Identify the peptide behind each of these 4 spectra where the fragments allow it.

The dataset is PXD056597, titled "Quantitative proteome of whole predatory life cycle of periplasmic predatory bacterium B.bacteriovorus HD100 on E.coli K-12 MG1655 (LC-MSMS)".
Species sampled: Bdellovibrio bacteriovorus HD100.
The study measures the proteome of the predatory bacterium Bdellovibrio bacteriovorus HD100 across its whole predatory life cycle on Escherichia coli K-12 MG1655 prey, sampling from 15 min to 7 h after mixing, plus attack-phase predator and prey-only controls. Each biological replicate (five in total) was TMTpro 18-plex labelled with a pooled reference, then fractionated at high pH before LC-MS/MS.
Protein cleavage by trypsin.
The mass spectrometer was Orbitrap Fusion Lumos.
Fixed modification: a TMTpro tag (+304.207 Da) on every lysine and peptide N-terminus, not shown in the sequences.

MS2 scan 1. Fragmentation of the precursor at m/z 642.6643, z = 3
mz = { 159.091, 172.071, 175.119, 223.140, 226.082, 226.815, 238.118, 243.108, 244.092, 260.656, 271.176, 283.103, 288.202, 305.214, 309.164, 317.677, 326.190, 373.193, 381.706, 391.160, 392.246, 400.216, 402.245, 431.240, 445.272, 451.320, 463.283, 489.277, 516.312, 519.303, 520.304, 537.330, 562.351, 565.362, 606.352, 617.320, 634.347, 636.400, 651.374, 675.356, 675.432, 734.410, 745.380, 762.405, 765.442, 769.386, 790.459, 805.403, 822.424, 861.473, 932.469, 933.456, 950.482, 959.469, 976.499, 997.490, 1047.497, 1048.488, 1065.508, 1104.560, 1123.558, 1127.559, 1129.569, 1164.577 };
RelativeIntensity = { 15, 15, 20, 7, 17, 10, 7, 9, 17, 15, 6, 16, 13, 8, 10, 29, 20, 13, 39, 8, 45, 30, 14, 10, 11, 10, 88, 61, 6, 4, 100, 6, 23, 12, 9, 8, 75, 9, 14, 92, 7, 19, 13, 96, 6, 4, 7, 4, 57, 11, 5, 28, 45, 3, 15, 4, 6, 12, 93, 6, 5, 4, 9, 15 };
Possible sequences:
* SAGNQVDQFWSNIR | very high
Theoretical neutral mass: 1924.9716 Da
Precursor mass error: -0.3 ppm
Intensity explained: 75%
Cleavages seen: 13 of 13
Marked peaks:
imm. W: 159.091
int GN: 172.071
y1: 175.119
int NQ: 243.108
int DQ: 244.092
y2-NH3: 271.176
y2: 288.202
whole tag: 305.214
int DQF: 391.160
b1: 392.246
y3: 402.245
b2-H2O: 445.272
b2: 463.283
y4: 489.277
b3: 520.304
a4: 606.352
b4-NH3: 617.320
b4: 634.347
y5: 675.356
a5: 734.410
b5-NH3: 745.380
b5: 762.405
y6-NH3: 805.403
y6: 822.424
b6: 861.473
y7-H2O: 932.469
y7-NH3: 933.456
y7: 950.482
b7-NH3: 959.469
b7: 976.499
y8-H2O: 1047.497
y8-NH3: 1048.488
y8: 1065.508
b8: 1104.560
y9: 1164.577
Likely also present: ASVIDTATNAAPGTILEANK, charge 4, m/z 642.11; its peaks: y1 451.320, b3 562.351, y2 565.362, y3 636.400, b4 675.432, y4 765.442, b5 790.459

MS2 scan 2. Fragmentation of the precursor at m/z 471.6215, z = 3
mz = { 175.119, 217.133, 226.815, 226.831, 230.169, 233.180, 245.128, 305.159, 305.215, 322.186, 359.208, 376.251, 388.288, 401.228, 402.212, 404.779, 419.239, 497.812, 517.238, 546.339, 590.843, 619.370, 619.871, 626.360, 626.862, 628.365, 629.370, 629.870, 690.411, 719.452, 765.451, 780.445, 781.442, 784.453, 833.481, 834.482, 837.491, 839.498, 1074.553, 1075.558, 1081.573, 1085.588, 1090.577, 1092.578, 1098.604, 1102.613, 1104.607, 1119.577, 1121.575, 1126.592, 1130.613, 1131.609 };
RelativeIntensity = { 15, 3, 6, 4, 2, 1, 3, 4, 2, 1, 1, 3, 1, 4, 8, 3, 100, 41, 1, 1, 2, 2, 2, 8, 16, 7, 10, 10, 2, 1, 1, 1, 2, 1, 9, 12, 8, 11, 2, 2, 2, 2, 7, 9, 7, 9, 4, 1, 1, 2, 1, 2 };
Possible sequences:
* AKADPFR | very high
Theoretical neutral mass: 1411.8433 Da
Precursor mass error: -0.4 ppm
Intensity explained: 54%
Cleavages seen: 5 of 6
Marked peaks:
y1: 175.119
int PF-CO: 217.133
int PF: 245.128
y2-NH3: 305.159
whole tag: 305.215
y2: 322.186
b1: 376.251
y3-H2O: 401.228
y3-NH3: 402.212
b2++: 404.779
y3: 419.239
b4++: 497.812
y4-NH3: 517.238
b5++: 546.339
int KAD: 619.370
b6++: 619.871

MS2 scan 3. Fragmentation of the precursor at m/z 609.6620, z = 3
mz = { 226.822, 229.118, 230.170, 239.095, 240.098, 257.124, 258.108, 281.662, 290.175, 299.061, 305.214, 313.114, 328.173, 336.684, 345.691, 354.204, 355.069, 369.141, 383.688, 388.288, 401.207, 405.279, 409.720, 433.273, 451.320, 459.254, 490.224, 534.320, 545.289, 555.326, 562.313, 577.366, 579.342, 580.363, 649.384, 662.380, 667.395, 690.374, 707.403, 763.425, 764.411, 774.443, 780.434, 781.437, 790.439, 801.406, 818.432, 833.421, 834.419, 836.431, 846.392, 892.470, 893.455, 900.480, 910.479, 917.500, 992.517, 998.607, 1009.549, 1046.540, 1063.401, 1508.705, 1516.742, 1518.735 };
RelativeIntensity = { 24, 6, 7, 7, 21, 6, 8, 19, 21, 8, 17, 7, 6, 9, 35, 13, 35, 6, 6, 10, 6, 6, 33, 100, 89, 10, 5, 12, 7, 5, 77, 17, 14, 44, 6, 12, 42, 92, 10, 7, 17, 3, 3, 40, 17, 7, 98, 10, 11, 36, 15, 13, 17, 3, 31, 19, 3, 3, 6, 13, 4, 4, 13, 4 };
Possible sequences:
* QEQQVENSEK | very high
Theoretical neutral mass: 1825.9667 Da
Precursor mass error: -1.4 ppm
Intensity explained: 67%
Cleavages seen: 9 of 9
Marked peaks:
int VE: 229.118
int EQ-H2O: 240.098
int QQ: 257.124
int EQ: 258.108
whole tag: 305.214
a1: 405.279
b1: 433.273
y1: 451.320
a2: 534.320
b2-NH3: 545.289
b2: 562.313
y2: 580.363
y3-H2O: 649.384
a3: 662.380
y3: 667.395
b3: 690.374
y4-H2O: 763.425
y4-NH3: 764.411
y4: 781.437
a4: 790.439
b4-NH3: 801.406
b4: 818.432
y5-H2O: 892.470
y5-NH3: 893.455
b5-NH3: 900.480
y5: 910.479
b5: 917.500
y6-NH3: 992.517
y6: 1009.549
b6: 1046.540

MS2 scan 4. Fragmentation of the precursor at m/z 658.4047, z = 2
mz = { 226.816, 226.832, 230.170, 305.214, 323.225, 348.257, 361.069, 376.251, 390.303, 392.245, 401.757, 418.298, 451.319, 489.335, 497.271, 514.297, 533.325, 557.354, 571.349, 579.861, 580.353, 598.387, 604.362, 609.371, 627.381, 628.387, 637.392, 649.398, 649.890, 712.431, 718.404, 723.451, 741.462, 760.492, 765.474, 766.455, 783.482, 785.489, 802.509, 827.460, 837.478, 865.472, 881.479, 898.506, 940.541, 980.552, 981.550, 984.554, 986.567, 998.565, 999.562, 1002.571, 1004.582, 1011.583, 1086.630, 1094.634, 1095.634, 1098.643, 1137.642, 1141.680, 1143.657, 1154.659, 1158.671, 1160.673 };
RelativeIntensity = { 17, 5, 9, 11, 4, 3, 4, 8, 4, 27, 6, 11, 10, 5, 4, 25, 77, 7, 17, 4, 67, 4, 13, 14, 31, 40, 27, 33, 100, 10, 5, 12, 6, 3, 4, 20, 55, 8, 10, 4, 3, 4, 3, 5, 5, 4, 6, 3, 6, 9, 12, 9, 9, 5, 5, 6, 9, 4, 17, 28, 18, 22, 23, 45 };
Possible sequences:
* IDLRPLER | moderate
Marked peaks:
whole tag: 305.214
a1: 390.303
y6++: 392.245
b4++: 401.757
b1: 418.298
y4-NH3: 497.271
y4: 514.297
b2: 533.325
b7++: 571.349
precursor-H2O++: 649.398
precursor-NH3++: 649.890
y6-H2O: 765.474
y6-NH3: 766.455
y6: 783.482
b4-NH3: 785.489
b4: 802.509
y7-NH3: 881.479
y7: 898.506
b7: 1141.680